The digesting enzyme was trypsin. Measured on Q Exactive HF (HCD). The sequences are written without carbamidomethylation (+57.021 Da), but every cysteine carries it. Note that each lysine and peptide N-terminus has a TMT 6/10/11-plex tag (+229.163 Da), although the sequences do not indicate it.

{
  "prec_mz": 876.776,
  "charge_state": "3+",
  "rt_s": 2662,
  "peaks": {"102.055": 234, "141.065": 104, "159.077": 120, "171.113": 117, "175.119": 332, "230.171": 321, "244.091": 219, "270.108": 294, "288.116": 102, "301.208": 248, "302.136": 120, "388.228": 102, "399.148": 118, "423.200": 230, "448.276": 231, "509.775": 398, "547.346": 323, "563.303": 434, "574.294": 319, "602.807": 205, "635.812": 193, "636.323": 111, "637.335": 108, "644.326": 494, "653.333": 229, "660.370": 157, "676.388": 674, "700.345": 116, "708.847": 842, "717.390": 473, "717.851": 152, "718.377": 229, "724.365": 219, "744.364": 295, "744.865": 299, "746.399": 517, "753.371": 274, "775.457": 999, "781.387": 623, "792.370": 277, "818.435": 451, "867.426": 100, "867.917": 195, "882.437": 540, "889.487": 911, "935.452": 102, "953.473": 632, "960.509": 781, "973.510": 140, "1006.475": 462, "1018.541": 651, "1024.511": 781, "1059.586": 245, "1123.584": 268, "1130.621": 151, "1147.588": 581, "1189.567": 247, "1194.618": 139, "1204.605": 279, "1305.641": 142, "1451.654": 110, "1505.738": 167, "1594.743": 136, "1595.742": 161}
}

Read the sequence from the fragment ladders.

Neutral precursor mass: 2627.306 Da, from m/z 876.776 at charge 3+.

The y ions, taken from the C-terminus, build up from water plus a proton (19.018):
y1 175.119: +156.101 = R
y3 423.200: +248.081 = perhaps M(+15.99) + T (order unknown)
y5 637.335: +214.135 = perhaps L/I + T (order unknown)
y6 724.365: +87.030 = S
y7 781.387: +57.022 = G
y8 882.437: +101.050 = T
y9 953.473: +71.036 = A
y10 1024.511: +71.038 = A
y11 1123.584: +99.073 = V
y12 1194.618: +71.034 = A
Delta (MH+ - last y): 1433.70 = a gap of unknown composition

b-ion ladder, read starting at the N-terminus, from a single proton (1.007):
b1 301.208: +300.201 = A with the terminal +229.16
b2 448.276: +147.068 = F
b3 547.346: +99.070 = V
b4 676.388: +129.042 = E
b5 775.457: +99.069 = V
b7 1018.541: +243.084 = perhaps D + Q, or E + N, or G + W (order unknown)
b8 1147.588: +129.047 = E
b9 1204.605: +57.017 = G
b ion 1505.738: +301.133 = a gap of unknown composition

Across the two ladders, b 1204.605 to the complement of y 1194.618: 230.10 = perhaps E + T, or M + V (order unknown)

That gives AFVEV[gap 243.084]EG[gap 230.10]AVAATGS[gap 214.135][gap 248.081]R; these steps do not settle the rest.

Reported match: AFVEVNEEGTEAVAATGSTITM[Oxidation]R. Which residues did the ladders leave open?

243.084: NE, 243.086 by calculation
230.10: TE, 230.090 by calculation
214.135: TI, 214.132 by calculation
248.081: TM[Oxidation], 248.083 by calculation
The peptide's calculated mass is 2627.295 Da.

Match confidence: firm
Marked peaks: 775.457 (b_5) | 960.509 (y_10-CH4SO) | 1024.511 (y_10) | 676.388 (b_4) | 1018.541 (b_7) | 953.473 (y_9) | 781.387 (y_7) | 1147.588 (b_8) | 882.437 (y_8) | 717.390 (y_7-CH4SO) | 818.435 (y_8-CH4SO) | 175.119 (y_1) | 547.346 (b_3) | 230.171 (cleaved tag) | 1204.605 (b_9) | 1123.584 (y_11) | 301.208 (b_1) | 1059.586 (y_11-CH4SO) | 102.055 (imm E) | 448.276 (b_2) | 423.200 (y_3) | 653.333 (y_13-H2O²⁺) | 724.365 (y_6) | 244.091 (internal-NE) | 1505.738 (b_12) | 660.370 (y_6-CH4SO) | 1130.621 (y_12-CH4SO) | 1194.618 (y_12) | 159.077 (internal-GT) | 302.136 (internal-TEA) | 171.113 (internal-AV) | 637.335 (y_5) | 141.065 (internal-GT-H2O)
Likely co-fragmented peptide: AFDNDVDALCNLR, charge 2, m/z 876.44; its peaks: 563.303 (b_3) | 746.399 (y_6) | 792.370 (b_5) | 1006.475 (b_7) | 1189.567 (y_10) | 1451.654 (y_12)